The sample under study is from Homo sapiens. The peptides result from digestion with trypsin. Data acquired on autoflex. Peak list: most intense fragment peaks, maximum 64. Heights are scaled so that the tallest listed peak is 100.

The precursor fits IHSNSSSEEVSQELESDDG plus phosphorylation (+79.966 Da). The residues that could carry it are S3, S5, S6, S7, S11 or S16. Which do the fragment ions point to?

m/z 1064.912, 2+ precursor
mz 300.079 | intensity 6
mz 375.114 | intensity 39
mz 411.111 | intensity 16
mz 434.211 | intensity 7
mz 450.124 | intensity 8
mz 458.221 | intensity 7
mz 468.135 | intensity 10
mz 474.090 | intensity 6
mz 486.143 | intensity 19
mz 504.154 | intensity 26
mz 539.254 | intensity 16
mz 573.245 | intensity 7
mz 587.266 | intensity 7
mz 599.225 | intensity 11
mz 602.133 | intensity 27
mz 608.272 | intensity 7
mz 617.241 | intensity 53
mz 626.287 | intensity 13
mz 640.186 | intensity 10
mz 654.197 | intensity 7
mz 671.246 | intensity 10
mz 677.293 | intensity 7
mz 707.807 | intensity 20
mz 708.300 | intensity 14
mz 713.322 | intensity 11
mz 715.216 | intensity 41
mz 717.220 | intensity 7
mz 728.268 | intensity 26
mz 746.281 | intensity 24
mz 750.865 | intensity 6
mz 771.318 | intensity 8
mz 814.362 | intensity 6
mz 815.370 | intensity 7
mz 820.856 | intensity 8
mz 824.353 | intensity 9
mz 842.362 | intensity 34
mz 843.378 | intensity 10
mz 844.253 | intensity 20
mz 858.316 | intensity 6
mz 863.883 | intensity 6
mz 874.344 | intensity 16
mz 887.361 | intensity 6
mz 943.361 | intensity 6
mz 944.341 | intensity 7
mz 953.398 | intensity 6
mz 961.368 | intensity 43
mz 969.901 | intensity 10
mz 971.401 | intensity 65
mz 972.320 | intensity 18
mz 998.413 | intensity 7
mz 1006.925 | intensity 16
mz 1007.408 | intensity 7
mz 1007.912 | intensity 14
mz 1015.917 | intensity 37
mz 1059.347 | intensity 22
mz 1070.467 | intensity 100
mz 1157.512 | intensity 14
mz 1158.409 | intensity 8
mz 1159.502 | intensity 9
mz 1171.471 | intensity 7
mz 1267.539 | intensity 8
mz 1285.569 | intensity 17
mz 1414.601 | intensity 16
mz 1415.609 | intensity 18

Site assignment: S16 (IHSNSSSEEVSQELES(+79.97)DDG). It is S16, and not S11, that fits y5 at 602.133, y6 at 715.216 and y7 at 844.253. y6 at 715.216, b9 at 971.401 and b10 at 1070.467 can be explained by S16 but not by S7. What is seen for y6 at 715.216, b9 at 971.401 and b10 at 1070.467 fits S16 and does not fit S6.

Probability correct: 99%
Ion assignments:
602.133: y5
715.216: y6
844.253: y7
972.320: y8
1059.347: y9
1158.409: y10
539.254: b5
626.287: b6
713.322: b7
842.362: b8
971.401: b9
1070.467: b10
1157.512: b11
1285.569: b12
1414.601: b13
707.807: b13 2+
375.114: y4-H3PO4
504.154: y5-H3PO4
617.241: y6-H3PO4
746.281: y7-H3PO4
874.344: y8-H3PO4
961.368: y9-H3PO4
434.211: b4-H2O
608.272: b6-H2O
824.353: b8-H2O
953.398: b9-H2O
1267.539: b12-H2O
814.362: a8
1015.917: p-H3PO4 2+
458.221: int. SQEL
815.370: a8 13C
1415.609: b13 13C